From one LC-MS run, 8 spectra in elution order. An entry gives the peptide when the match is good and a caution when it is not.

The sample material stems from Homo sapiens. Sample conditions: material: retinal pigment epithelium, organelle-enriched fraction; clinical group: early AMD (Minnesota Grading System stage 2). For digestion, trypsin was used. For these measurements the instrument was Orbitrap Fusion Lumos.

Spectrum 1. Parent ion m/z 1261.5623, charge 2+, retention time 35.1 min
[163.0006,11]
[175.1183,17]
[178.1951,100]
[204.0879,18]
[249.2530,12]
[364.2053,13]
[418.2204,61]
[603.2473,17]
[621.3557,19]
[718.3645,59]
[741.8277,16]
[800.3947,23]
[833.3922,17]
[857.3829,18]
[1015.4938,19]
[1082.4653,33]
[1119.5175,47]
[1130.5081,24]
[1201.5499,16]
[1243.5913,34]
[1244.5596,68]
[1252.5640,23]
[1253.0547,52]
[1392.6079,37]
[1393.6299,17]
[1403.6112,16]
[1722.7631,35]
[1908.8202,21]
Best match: KTEPSAWSQDTGDANTN[Deamidated]GKDWGR (0.90)
Formula: C105H156N32O41; Calculated mass: 2521.1106 Da; Mass error: -0.2 ppm; Backbone bonds with an ion: 10 of 22; From protein: Protein LYRIC (MTDH, Q86UE4); Position in protein: 316-338; Residues the ladder does not order: K1-E3, P4-A6, S8-Q9, T11-D13, A14-T16, G18-D20, W21-G22
Peak assignments: 175.1183 -> y1, 418.2204 -> y3, 718.3645 -> y6, 800.3947 -> b7, 833.3922 -> y7, 1015.4938 -> b9, 1082.4653 -> y20(2+), 1119.5175 -> y10, 1130.5081 -> b10, 1252.5640 -> parent-H2O(2+), 1253.0547 -> parent-NH3(2+), 1392.6079 -> y13, 1403.6112 -> b13, 1722.7631 -> y16, 1908.8202 -> y17

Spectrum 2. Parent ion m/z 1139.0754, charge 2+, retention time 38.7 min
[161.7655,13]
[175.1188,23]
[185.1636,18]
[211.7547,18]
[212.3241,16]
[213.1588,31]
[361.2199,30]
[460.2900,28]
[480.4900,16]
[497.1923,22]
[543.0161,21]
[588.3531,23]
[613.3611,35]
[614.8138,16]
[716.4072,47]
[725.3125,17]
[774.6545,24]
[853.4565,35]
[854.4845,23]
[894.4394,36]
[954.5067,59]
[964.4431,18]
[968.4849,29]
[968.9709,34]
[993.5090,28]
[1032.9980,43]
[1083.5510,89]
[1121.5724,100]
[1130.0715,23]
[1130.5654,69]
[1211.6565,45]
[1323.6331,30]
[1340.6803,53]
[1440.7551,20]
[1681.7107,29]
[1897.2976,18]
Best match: LVEVNGEN[Ammonia-loss]VEKETHQQVVSR (0.35) / LVEVN[Ammonia-loss]GENVEKETHQQVVSR (0.35)
Same sequence; the site is what is uncertain.
Peak assignments under the best match: 175.1188 -> y1, 185.1636 -> a2, 213.1588 -> b2, 361.2199 -> y3, 460.2900 -> y4, 588.3531 -> y5, 716.4072 -> y6, 853.4565 -> y7, 954.5067 -> y8, 968.4849 -> y17(2+), 1032.9980 -> y18(2+), 1083.5510 -> y9, 1130.0715 -> parent-H2O(2+), 1130.5654 -> parent-NH3(2+), 1211.6565 -> y10, 1323.6331 -> b12, 1340.6803 -> y11

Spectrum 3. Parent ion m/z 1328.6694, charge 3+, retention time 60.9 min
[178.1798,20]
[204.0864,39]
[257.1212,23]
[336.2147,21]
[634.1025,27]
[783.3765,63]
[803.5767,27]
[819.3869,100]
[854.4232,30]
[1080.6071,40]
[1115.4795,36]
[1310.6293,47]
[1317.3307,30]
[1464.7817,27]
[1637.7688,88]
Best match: RAQQEQLLLQKQLQQQQQQ[Deamidated]PPSQLC[Carbamidomethyl]TAPASSHER (0.15) / RAQQEQLLLQ[Deamidated]KQLQQQQQQPPSQLC[Carbamidomethyl]TAPASSHER (0.05) / RAQQEQLLLQKQLQ[Deamidated]QQQQQPPSQLC[Carbamidomethyl]TAPASSHER (0.05) / RAQQEQLLLQKQ[Deamidated]LQQQQQQPPSQLC[Carbamidomethyl]TAPASSHER (0.05)
Peak assignments under the best match: 783.3765 -> y7, 819.3869 -> y15(2+), 854.4232 -> y8, 1080.6071 -> b9, 1115.4795 -> y10, 1637.7688 -> y15

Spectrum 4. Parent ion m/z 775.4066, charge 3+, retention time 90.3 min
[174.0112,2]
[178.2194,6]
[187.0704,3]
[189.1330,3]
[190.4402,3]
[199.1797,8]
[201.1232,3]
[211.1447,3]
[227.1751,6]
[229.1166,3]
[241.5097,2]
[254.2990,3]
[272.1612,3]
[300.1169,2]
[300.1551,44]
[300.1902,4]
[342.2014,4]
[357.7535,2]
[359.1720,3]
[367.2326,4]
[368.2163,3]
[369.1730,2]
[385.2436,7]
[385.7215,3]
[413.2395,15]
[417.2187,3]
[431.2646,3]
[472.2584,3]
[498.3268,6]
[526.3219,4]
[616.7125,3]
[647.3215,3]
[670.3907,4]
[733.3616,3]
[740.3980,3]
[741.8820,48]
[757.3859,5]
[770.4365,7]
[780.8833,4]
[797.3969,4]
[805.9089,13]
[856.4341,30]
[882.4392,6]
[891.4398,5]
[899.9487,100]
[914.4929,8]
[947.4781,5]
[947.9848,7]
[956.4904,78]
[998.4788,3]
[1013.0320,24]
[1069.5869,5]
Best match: ADLLLSTQPGREEGSPLELER[Methyl] (0.60) / ADLLLSTQPGREEGSPLELE[Methyl]R (0.25)
Same sequence; the site is what is uncertain.
From protein: Amino acid transporter heavy chain SLC3A2 (SLC3A2, P08195); Position in protein: 593-613
Peak assignments under the best match: 187.0704 -> b2, 189.1330 -> y1, 199.1797 -> internal LL-CO, 201.1232 -> internal LS, 211.1447 -> internal PL, 227.1751 -> internal LL, 229.1166 -> internal DL, 272.1612 -> a3, 300.1551 -> b3, 342.2014 -> internal DLL, 385.2436 -> a4, 385.7215 -> y6(2+), 413.2395 -> b4, 431.2646 -> y3, 498.3268 -> a5, 526.3219 -> b5, 733.3616 -> y13-NH3(2+), 741.8820 -> y13(2+), 770.4365 -> y6, 797.3969 -> y14-NH3(2+), 805.9089 -> y14(2+), 856.4341 -> y15(2+), 891.4398 -> y16-NH3(2+), 899.9487 -> y16(2+), 914.4929 -> y8, 947.4781 -> b18(2+), 947.9848 -> y17-NH3(2+), 956.4904 -> y17(2+), 1013.0320 -> y18(2+)

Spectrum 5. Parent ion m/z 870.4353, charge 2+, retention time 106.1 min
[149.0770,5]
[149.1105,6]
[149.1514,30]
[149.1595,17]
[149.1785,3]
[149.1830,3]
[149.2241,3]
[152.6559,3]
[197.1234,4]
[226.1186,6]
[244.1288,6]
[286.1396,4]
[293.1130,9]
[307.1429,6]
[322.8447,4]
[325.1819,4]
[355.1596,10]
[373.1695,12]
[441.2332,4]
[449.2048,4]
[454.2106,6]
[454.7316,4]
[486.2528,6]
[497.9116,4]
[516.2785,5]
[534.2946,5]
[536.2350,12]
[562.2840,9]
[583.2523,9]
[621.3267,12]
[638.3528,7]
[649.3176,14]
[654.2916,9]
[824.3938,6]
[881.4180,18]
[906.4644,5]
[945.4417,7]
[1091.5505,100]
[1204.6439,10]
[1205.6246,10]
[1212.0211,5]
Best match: DKEYLPIGGLAEFC[Carbamidomethyl]K (0.99)
Formula: C79H122N18O24S; Calculated mass: 1738.8600 Da; Mass error: -2.3 ppm; Backbone bonds with an ion: 10 of 14; From protein: Aspartate aminotransferase, mitochondrial (GOT2, P00505); Position in protein: 93-107; Residues the ladder does not order: D1-K2, P6-I7, G9-L10, C14-K15
Peak assignments: 226.1186 -> b2-H2O, 244.1288 -> b2, 293.1130 -> internal EY, 307.1429 -> y2, 355.1596 -> b3-H2O, 373.1695 -> b3, 454.2106 -> y3, 534.2946 -> internal KEYL, 536.2350 -> b4, 583.2523 -> y4, 621.3267 -> a5, 649.3176 -> b5, 654.2916 -> y5, 824.3938 -> y7, 881.4180 -> y8, 1091.5505 -> y10, 1204.6439 -> y11

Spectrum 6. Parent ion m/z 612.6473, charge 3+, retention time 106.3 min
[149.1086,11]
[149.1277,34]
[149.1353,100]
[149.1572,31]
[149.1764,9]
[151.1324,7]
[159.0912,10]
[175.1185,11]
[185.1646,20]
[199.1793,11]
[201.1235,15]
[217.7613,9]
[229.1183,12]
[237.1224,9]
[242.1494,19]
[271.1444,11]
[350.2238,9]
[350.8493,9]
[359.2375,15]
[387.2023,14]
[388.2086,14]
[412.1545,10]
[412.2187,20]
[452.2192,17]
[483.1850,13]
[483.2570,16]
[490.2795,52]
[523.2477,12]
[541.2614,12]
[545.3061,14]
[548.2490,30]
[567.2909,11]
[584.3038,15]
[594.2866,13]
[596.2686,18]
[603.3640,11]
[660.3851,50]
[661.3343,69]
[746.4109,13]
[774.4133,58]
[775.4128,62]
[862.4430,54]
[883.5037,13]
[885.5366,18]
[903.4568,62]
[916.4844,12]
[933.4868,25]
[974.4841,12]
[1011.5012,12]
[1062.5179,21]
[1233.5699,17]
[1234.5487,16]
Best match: RFDEILEASDGIMVAR[Methyl] (0.55)
Peak assignments: 359.2375 -> y3, 388.2086 -> y7(2+), 490.2795 -> y4, 523.2477 -> y10-NH3(2+), 548.2490 -> b4, 603.3640 -> y5, 660.3851 -> y6, 661.3343 -> b5, 774.4133 -> b6, 775.4128 -> y7, 862.4430 -> y8, 903.4568 -> b7, 933.4868 -> y9, 974.4841 -> b8, 1062.5179 -> y10, 1233.5699 -> b11

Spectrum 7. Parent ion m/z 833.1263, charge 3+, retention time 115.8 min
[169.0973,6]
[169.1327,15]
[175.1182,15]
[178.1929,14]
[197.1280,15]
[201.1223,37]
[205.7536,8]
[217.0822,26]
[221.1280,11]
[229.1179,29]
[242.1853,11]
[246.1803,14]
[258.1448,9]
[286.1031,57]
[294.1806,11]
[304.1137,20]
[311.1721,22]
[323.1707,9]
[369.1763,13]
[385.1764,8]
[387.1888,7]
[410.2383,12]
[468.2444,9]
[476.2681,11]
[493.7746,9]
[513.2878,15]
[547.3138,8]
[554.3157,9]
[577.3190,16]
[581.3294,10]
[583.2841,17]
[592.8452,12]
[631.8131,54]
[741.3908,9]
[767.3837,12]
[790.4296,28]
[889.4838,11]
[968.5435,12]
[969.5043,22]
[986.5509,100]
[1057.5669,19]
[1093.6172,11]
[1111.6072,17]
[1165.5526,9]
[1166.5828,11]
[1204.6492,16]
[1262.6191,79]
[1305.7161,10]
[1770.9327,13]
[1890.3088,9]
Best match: none found

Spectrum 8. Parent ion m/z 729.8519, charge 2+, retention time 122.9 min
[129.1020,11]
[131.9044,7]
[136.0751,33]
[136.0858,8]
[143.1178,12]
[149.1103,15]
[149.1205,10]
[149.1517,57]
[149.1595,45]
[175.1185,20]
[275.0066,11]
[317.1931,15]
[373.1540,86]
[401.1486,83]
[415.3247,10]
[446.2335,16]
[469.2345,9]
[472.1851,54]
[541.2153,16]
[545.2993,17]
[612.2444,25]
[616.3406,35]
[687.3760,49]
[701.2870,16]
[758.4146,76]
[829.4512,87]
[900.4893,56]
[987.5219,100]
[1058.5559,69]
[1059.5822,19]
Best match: C[Pyro-carbamidomethyl]SGIASAAAAAVEAAR (0.70)
Peak assignments: 175.1185 -> y1, 317.1931 -> y3, 373.1540 -> a4, 401.1486 -> b4, 446.2335 -> y4, 472.1851 -> b5, 545.2993 -> y5, 612.2444 -> b7-H2O, 616.3406 -> y6, 687.3760 -> y7, 701.2870 -> b8, 758.4146 -> y8, 829.4512 -> y9, 900.4893 -> y10, 987.5219 -> y11, 1058.5559 -> y12